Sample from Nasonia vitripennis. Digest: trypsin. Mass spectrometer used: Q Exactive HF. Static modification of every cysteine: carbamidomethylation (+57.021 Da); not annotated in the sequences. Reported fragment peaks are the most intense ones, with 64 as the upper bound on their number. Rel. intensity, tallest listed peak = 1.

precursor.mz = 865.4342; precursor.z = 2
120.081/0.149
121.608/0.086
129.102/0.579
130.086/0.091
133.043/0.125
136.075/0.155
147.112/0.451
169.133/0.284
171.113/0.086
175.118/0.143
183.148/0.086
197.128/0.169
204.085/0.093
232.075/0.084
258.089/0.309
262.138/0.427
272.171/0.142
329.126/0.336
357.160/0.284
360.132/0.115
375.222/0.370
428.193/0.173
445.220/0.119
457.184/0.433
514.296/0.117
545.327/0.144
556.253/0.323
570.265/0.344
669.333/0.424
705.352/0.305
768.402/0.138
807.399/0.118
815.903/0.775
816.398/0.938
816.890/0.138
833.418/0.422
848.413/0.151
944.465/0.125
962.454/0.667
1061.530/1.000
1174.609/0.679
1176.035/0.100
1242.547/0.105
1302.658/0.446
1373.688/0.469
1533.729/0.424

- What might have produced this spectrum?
  VPCAQIVEQCGILDK
Conf.: 0.99

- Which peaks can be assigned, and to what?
  1061.530 → y9
816.398 → y7-17
815.903 → y14^2
1174.609 → y10
962.454 → y8
129.102 → y1-18
1373.688 → y12
147.112 → y1
1302.658 → y11
457.184 → internal PCAQ
262.138 → y2
1533.729 → y13
669.333 → b6
833.418 → y7
375.222 → y3
570.265 → internal PCAQI
329.126 → internal PCA
556.253 → b5
258.089 → internal PC
705.352 → y6
169.133 → a2
357.160 → b3
428.193 → b4
197.128 → b2
545.327 → y5
768.402 → b7
133.043 → C(cam) immonium
360.132 → internal CAQ
1242.547 → b11
130.086 → y1-17
171.113 → internal GI
232.075 → internal CA

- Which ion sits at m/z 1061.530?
  The signal at m/z 1061.530 corresponds to y9, namely the last 9 residues (VEQCGILDK), charge 1+.

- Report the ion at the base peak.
  At m/z 1061.530 the ion is y9, which denotes the last 9 residues (VEQCGILDK), charge 1+.

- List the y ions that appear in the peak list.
  y1, y2, y3, y5, y6, y7, y8, y9, y10, y11, y12, y13 and y14.

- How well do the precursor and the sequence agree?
  Error in ppm: 0.0 (calculated m/z 865.4342).